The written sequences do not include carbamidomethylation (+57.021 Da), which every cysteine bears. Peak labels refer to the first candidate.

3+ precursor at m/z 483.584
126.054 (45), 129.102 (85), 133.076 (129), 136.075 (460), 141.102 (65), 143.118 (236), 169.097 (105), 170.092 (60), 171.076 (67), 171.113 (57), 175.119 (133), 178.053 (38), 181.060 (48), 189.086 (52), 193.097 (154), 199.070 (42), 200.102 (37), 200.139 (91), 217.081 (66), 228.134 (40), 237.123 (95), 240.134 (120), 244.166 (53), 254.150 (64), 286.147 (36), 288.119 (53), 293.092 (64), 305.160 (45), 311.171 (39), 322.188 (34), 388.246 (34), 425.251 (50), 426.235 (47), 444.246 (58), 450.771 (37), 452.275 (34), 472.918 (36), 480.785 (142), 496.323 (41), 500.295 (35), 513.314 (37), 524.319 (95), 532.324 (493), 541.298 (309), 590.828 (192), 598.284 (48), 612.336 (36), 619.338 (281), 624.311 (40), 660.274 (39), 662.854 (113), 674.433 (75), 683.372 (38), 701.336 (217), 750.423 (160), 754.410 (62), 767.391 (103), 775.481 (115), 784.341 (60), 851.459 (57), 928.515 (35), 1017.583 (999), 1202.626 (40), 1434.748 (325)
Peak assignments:
| m/z | ion |
|---|---|
| 444.246 | y4 |
| 541.298 | y5 |
| 612.336 | y6 |
| 683.372 | y7 |
| 754.410 | y8 |
| 851.459 | y9 |
| 426.235 | y9++ |
| 217.081 | b2 |
| 288.119 | b3 |
| 598.284 | b7 |
| 129.102 | y1-H2O |
| 199.070 | b2-H2O |
| 189.086 | a2 |
Leading candidate: SEAAPAAPAAAPPAEK
Est. probability: 90%
Next best: none
Elemental formula: C63H101N17O22
Calculated mass: 1447.7307 Da
Intensity explained: 13%
Bonds covered: 8 of 15
Protein match: Histone H1.2 (H1-2, P15864)
Protein's organism: Mus musculus
Observed mass: 1447.730 Da

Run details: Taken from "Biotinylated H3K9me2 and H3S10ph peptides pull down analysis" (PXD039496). This one is from Mus musculus. Experimental condition: strain: EGFP-SSC cell line; material: spermatogonial stem cell lysate; time: 48 h differentiation co-culture; extract: biotin-streptavidin peptide pull-down, on-bead digest. Proteolytic enzyme: trypsin. Spectra from Orbitrap Fusion Lumos. Fragment peaks have been charge-reduced to 1+ wherever their charge could be determined.